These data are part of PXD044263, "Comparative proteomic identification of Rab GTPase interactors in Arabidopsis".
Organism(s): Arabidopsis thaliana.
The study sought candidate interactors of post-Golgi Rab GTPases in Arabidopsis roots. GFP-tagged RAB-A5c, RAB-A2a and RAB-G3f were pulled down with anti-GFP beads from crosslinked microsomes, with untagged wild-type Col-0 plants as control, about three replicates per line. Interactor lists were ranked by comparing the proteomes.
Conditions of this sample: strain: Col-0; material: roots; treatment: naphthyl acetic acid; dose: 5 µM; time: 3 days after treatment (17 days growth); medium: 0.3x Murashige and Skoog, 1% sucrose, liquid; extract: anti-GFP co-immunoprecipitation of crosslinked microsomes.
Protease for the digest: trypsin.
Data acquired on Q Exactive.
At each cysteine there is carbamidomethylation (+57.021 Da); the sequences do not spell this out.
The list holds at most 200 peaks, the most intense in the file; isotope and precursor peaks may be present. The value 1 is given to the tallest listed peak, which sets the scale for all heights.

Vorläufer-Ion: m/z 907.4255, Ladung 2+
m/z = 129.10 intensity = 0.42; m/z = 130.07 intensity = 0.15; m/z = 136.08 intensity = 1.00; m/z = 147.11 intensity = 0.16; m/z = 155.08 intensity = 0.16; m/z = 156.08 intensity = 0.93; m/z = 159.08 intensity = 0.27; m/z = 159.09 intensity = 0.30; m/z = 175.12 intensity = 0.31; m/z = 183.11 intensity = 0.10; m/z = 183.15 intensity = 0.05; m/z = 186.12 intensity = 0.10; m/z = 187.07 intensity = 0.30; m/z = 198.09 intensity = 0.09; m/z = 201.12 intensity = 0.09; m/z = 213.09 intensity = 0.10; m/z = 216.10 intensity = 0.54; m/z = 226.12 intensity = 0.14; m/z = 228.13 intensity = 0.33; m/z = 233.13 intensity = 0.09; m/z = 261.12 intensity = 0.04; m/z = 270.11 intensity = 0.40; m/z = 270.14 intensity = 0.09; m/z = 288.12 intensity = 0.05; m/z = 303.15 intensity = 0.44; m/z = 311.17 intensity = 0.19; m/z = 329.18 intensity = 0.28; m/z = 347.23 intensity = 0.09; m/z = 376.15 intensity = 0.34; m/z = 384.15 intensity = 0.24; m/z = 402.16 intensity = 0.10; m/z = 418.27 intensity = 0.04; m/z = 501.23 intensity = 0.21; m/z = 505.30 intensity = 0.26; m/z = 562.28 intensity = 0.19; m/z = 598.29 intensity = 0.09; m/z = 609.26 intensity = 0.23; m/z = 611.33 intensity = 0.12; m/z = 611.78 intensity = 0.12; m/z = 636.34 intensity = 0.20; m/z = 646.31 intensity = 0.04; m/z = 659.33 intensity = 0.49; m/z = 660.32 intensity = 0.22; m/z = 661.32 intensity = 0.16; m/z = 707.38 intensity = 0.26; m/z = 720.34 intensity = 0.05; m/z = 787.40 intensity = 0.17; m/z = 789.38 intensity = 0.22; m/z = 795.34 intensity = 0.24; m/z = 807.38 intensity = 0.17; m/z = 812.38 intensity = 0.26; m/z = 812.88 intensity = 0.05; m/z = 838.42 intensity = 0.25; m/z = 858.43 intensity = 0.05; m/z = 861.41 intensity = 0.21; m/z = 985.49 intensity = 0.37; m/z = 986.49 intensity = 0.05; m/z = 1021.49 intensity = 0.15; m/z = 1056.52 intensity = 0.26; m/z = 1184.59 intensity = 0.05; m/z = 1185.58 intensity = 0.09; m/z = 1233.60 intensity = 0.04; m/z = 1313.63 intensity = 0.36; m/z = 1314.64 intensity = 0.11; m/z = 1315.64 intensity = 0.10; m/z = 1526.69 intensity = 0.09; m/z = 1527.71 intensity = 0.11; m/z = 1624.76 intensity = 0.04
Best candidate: DATNVEQAFMAMSASIK
Match probability: 99%
Mods: none | Formula: C76H124N20O27S2 | Precursor mass error: -1.2 ppm | Observed mass: 1812.836 Da | Residues whose order the peaks leave open: D1-A2, S15-I16
Ions assigned: 129.10 y1-H2O, 147.11 y1, 159.08 a2, 187.07 b2, 270.11 b3-H2O, 288.12 b3, 347.23 y3, 384.15 b4-H2O, 402.16 b4, 418.27 y4, 501.23 b5, 505.30 y5, 636.34 y6, 707.38 y7, 838.42 y8, 985.49 y9, 1056.52 y10, 1184.59 y11, 1313.63 y12, 1314.64 y12 13C, 1315.64 y12 13C2